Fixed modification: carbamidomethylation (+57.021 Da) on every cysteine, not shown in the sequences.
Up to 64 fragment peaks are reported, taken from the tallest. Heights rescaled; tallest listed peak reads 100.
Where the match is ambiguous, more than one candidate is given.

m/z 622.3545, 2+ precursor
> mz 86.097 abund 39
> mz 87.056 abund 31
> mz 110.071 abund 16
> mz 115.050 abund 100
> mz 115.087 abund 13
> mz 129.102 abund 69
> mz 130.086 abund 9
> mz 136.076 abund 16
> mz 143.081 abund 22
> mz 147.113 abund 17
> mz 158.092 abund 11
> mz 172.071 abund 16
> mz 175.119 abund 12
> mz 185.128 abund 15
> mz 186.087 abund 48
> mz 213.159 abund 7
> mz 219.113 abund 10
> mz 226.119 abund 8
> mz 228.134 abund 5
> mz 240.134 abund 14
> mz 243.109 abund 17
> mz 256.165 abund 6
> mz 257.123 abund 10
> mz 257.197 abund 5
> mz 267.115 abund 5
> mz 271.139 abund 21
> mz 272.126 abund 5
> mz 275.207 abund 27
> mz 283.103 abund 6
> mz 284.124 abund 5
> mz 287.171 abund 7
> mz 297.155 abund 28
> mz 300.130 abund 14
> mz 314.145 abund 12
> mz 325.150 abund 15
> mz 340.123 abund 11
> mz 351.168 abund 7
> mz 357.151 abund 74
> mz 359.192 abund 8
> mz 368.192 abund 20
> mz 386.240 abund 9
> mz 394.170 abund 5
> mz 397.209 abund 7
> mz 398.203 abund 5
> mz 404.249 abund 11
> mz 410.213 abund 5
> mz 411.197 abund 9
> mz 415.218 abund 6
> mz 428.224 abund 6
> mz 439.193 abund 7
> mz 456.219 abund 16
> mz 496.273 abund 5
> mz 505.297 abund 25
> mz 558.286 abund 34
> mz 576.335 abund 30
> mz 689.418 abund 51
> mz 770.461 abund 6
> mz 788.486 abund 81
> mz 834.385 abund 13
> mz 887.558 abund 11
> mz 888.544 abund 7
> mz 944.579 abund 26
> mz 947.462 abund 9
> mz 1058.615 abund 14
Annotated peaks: 86.097 = L/I immonium, 87.056 = a1, 115.050 = b1, 129.102 = y1-H2O, 130.086 = y1-NH3, 147.113 = y1, 158.092 = a2, 172.071 = int. NG, 185.128 = int. LA, 186.087 = b2, 213.159 = int. VL, 243.109 = int. ANG, 256.165 = int. GVV, 257.197 = y2-H2O, 271.139 = int. NGV, 275.207 = y2, 283.103 = b3-NH3, 300.130 = b3, 340.123 = b4-NH3, 357.151 = b4, 359.192 = int. TEK, 386.240 = y3-H2O, 404.249 = y3, 415.218 = int. LATE, 428.224 = a5, 439.193 = b5-NH3, 456.219 = b5, 505.297 = y4, 576.335 = y5, 689.418 = y6, 788.486 = y7, 887.558 = y8, 944.579 = y9, 1058.615 = y10
Leading candidate: [+43.0058]-AANGVVLATEKK
Conf.: 99%
Precursor error: +1.0 ppm; Matched intensity: 71%; Backbone bonds with an ion: 11 of 11; Neutral mass: 1242.694 Da; Order taken from the database: none

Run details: Taxonomy: Homo sapiens. Conditions of this sample: material: lung tissue; clinical group: lung squamous cell carcinoma tumor; method: label-free LC-MS/MS, Q Exactive, basic reversed-phase fractionation; fraction: bRPLC fraction 06. Proteins were digested with trypsin. Spectra were acquired by HCD fragmentation.